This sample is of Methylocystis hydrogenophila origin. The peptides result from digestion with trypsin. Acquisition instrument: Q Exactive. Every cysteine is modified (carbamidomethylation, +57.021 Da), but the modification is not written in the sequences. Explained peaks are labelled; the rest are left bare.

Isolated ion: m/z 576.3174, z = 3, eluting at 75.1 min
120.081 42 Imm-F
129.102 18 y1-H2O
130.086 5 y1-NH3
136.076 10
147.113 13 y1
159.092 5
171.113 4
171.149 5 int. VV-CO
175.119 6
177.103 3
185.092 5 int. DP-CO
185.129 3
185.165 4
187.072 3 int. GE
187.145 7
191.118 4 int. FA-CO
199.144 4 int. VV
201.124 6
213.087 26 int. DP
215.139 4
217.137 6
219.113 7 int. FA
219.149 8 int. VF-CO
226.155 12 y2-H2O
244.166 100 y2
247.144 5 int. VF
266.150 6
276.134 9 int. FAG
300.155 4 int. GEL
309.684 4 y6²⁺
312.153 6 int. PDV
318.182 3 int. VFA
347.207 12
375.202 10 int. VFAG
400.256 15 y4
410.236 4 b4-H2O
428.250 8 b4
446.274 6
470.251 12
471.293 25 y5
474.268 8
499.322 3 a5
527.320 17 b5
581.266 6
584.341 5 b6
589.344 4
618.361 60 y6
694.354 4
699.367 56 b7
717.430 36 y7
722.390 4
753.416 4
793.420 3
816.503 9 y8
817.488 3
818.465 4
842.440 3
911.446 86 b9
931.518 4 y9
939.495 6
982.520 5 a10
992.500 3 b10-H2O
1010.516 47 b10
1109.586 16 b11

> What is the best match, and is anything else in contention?
KGELVGDPDVVFAGVPK - firm

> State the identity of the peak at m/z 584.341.
The peak at m/z 584.341 comes from b6, that is, the first 6 residues (KGELVG), charge 1+.

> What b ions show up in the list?
b4, b5, b6, b7, b9, b10 and b11.